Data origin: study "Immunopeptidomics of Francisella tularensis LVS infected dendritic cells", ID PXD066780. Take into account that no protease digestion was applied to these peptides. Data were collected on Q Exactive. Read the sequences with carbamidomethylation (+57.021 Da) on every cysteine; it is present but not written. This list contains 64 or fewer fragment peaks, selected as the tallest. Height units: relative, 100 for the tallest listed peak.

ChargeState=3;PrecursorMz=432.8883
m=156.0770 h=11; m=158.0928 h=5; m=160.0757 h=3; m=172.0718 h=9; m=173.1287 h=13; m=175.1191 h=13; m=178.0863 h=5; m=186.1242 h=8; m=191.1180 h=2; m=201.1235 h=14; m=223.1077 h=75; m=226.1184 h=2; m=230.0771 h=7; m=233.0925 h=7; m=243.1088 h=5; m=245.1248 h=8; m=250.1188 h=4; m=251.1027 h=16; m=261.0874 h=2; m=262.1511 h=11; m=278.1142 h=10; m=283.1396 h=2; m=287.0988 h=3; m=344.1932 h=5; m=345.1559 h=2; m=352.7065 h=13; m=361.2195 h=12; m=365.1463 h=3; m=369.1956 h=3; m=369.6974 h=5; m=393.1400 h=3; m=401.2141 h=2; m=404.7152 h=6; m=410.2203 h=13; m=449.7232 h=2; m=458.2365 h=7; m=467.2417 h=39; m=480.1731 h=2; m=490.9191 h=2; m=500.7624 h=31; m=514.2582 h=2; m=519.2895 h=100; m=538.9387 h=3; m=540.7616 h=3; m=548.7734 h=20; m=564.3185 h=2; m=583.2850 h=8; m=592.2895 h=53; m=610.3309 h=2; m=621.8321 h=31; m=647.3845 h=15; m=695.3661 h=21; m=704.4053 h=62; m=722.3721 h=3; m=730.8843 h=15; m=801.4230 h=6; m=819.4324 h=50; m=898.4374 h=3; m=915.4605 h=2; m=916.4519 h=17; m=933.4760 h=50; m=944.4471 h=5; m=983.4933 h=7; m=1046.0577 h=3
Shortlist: {"ISYNDGKSAVSR": 0.99}
Molecular formula: C54H89N17O20; Intensity explained: 78%; Backbone bonds with an ion: 10 of 11; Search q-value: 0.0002; Organism: Mus musculus; Residues whose order the peaks leave open: S8-A9
What each peak is:
m=156.0770 h=11 (?); m=158.0928 h=5 (y1-NH3+); m=160.0757 h=3 (?); m=172.0718 h=9 (?); m=173.1287 h=13 (a2+); m=175.1191 h=13 (y1+); m=178.0863 h=5 (?); m=186.1242 h=8 (internal-GK); m=191.1180 h=2 (?); m=201.1235 h=14 (b2+); m=223.1077 h=75 (internal-SY-CO); m=226.1184 h=2 (?); m=230.0771 h=7 (internal-ND); m=233.0925 h=7 (internal-SY-H2O); m=243.1088 h=5 (?); m=245.1248 h=8 (y2-NH3+); m=250.1188 h=4 (internal-YN-CO); m=251.1027 h=16 (internal-SY); m=261.0874 h=2 (?); m=262.1511 h=11 (y2+); m=278.1142 h=10 (internal-YN); m=283.1396 h=2 (?); m=287.0988 h=3 (internal-NDG); m=344.1932 h=5 (y3-NH3+); m=345.1559 h=2 (?); m=352.7065 h=13 (y7++); m=361.2195 h=12 (y3+); m=365.1463 h=3 (internal-SYN); m=369.1956 h=3 (?); m=369.6974 h=5 (?); m=393.1400 h=3 (internal-YND); m=401.2141 h=2 (y8-H2O++); m=404.7152 h=6 (?); m=410.2203 h=13 (y8++); m=449.7232 h=2 (?); m=458.2365 h=7 (y9-H2O++); m=467.2417 h=39 (y9++); m=480.1731 h=2 (internal-SYND); m=490.9191 h=2 (?); m=500.7624 h=31 (?); m=514.2582 h=2 (?); m=519.2895 h=100 (y5+); m=538.9387 h=3 (?); m=540.7616 h=3 (?); m=548.7734 h=20 (y10++); m=564.3185 h=2 (?); m=583.2850 h=8 (y11-H2O++); m=592.2895 h=53 (y11++); m=610.3309 h=2 (?); m=621.8321 h=31 (?); m=647.3845 h=15 (y6+); m=695.3661 h=21 (?); m=704.4053 h=62 (y7+); m=722.3721 h=3 (?); m=730.8843 h=15 (?); m=801.4230 h=6 (y8-H2O+); m=819.4324 h=50 (y8+); m=898.4374 h=3 (?); m=915.4605 h=2 (y9-H2O+); m=916.4519 h=17 (y9-NH3+); m=933.4760 h=50 (y9+); m=944.4471 h=5 (?); m=983.4933 h=7 (?); m=1046.0577 h=3 (?)